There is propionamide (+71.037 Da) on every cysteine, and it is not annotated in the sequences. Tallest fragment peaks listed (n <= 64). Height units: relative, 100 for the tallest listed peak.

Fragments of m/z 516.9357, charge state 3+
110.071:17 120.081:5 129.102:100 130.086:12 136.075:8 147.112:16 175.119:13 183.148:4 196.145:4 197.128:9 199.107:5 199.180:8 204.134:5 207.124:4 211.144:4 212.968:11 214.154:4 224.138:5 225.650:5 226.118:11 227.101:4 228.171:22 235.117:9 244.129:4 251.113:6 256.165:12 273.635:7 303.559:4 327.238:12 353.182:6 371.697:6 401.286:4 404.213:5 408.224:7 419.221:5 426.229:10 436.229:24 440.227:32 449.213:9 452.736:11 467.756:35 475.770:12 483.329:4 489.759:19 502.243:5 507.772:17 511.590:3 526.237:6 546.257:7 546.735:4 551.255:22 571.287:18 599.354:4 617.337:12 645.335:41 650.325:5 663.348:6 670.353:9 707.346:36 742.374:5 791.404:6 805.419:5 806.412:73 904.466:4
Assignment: YREPVPHVYFNK, probability 0.99
PTMs: none; Bonds covered: 8 of 11; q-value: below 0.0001; Precursor neutral mass: 1547.785 Da
Peak assignments: H immonium (110.071) | F immonium (120.081) | y1-H2O (129.102) | y1-NH3 (130.086) | Y immonium (136.075) | y1 (147.112) | y2-NH3 (244.129) | b4^2+ (273.635) | b6^2+ (371.697) | y6^2+ (404.213) | y3 (408.224) | b7^2+ (440.227) | b3 (449.213) | y7^2+ (452.736) | b8^2+ (489.759) | y4 (571.287) | a5 (617.337) | b5 (645.335) | y5 (670.353) | y7 (904.466)

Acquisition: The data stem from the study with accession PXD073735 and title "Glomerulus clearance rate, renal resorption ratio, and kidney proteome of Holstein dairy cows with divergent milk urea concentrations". Sample from Bos taurus. Enzyme used for proteolysis: trypsin. Note that the instrument was Q Exactive HF.